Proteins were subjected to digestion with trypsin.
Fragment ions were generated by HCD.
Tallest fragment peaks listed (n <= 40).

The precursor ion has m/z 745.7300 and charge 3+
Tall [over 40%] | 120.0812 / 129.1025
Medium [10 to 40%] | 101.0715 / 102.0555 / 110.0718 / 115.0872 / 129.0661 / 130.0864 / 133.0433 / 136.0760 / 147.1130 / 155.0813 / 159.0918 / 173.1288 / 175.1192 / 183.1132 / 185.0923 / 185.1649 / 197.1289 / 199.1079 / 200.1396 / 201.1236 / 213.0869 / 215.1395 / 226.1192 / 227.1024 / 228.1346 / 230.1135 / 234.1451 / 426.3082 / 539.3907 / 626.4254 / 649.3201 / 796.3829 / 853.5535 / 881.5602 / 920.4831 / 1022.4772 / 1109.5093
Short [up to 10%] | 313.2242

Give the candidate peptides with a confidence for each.
KAIILSINLC[Carbamidomethyl]SPEFTQADSK (99%)

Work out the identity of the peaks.
147.1130  y1
234.1451  y2
649.3201  y6
796.3829  y7
1022.4772  y9
1109.5093  y10
200.1396  b2
313.2242  b3
426.3082  b4
539.3907  b5
626.4254  b6
853.5535  b8
129.1025  y1-H2O
130.0864  y1-NH3
183.1132  b2-NH3
101.0715  imm(Q)
102.0555  imm(E)
120.0812  imm(F)
133.0433  imm(C(cam))